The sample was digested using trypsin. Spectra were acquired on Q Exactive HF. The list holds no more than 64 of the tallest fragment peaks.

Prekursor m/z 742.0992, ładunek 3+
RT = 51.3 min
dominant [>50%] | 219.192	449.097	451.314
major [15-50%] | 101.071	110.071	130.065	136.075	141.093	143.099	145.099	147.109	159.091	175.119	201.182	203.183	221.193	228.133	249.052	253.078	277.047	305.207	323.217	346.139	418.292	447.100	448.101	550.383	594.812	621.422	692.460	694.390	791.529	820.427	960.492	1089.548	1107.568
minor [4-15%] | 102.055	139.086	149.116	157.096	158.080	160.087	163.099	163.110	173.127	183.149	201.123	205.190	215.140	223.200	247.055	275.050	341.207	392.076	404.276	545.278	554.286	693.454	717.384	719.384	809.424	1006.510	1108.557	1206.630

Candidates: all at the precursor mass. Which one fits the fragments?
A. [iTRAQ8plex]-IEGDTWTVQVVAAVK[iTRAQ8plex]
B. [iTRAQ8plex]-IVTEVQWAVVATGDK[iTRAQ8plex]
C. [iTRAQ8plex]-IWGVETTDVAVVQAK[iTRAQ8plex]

Answer: A
Series b and y, matched ions: 11 for A, 2 for B and 3 for C.

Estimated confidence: confident
Annotated peaks:
451.314,y1
418.292,b1
159.091,imm. W
550.383,y2
692.460,y4
621.422,y3
1089.548,b7-H2O
791.529,y5
1107.568,b7
101.071,imm. Q
820.427,b5
1006.510,b6
719.384,b4
1206.630,b8
102.055,imm. E